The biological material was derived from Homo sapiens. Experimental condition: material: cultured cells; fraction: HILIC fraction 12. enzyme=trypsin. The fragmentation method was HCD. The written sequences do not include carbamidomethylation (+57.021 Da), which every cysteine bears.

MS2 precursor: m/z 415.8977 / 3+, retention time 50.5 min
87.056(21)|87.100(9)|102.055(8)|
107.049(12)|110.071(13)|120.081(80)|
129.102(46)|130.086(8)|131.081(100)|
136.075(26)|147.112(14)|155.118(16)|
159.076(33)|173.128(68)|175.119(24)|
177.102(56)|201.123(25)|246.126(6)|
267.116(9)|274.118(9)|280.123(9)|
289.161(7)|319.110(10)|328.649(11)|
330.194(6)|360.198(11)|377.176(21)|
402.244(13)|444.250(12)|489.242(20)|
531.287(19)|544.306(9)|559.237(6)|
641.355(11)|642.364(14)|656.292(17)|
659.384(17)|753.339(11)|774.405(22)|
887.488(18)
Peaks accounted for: 175.119 [y1] | 289.161 [y2] | 402.244 [y3] | 531.287 [y4] | 659.384 [y5] | 330.194 [y5 2+] | 774.405 [y6] | 887.488 [y7] | 444.250 [y7 2+] | 544.306 [y9 2+] | 159.076 [b2] | 131.081 [a2] | 87.056 [Imm-N] | 102.055 [Imm-E]
First choice: SASILDKEINR (almost certain, 99%)
Mods: none
Chemical formula: C52H92N16O19
Monoisotopic mass: 1244.6725 Da
Error: -1.0 ppm
Share of listed intensity explained: 36%
Protein match: Structural maintenance of chromosomes protein 6 (SMC6, Q96SB8)
Stretches of unproven order: S1-A2, S3-I4